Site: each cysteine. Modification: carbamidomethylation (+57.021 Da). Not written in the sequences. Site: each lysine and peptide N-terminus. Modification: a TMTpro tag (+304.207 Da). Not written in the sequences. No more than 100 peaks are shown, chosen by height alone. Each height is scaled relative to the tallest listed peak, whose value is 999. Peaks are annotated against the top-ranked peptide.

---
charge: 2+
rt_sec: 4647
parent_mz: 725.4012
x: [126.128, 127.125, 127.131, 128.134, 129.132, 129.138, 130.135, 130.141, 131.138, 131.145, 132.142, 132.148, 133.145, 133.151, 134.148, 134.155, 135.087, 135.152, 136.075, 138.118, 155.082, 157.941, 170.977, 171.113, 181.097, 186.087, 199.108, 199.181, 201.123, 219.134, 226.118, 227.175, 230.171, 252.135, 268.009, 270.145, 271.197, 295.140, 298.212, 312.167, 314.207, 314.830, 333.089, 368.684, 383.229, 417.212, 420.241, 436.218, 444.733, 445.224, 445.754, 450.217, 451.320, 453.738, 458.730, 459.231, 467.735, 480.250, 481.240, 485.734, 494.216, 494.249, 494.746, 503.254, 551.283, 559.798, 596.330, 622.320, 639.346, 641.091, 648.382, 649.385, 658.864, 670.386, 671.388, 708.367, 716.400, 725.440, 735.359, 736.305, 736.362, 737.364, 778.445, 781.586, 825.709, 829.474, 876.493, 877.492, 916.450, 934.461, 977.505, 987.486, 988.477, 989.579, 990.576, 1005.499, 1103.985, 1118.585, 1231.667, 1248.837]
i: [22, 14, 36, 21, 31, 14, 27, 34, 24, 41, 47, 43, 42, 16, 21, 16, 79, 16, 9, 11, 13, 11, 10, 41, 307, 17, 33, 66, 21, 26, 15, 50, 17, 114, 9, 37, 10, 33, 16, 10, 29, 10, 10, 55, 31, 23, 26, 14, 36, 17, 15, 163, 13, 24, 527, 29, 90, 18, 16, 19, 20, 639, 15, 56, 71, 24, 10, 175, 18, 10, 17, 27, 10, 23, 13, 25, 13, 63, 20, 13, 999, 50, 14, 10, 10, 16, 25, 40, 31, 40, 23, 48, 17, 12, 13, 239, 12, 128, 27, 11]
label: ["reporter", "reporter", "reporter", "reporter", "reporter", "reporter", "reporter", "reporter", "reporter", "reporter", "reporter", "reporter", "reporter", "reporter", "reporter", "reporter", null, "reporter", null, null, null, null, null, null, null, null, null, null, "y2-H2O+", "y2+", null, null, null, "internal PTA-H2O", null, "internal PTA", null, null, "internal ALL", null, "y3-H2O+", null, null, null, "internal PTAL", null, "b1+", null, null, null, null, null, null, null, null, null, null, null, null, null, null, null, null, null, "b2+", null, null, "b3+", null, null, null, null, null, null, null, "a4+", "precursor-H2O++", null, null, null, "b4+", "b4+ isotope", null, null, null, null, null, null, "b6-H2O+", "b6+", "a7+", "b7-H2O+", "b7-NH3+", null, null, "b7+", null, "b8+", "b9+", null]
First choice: DMANPTALLLS
Confidence in the match: confident
Molecular formula: C57[13C]7H109N13[15N]2O20S
Monoisotopic mass: 1448.7870 Da
Precursor mass error: +0.6 ppm
Share of listed intensity explained: 47%
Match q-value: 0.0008
Precursor neutral mass: 1448.788 Da
Peptide ends: one end was not made by the enzyme
Order not shown by the fragments: P5-T6, L10-S11

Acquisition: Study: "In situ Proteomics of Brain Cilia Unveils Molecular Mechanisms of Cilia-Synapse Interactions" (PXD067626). The sample analysed here came from Mus musculus. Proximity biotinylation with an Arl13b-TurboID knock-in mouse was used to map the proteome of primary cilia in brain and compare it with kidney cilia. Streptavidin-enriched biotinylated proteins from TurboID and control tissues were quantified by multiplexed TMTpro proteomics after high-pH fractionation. Recorded for this sample: extract: streptavidin-enriched biotinylated proteins; fraction: fraction 7. Digestion protease: trypsin. The data were collected using HCD fragmentation.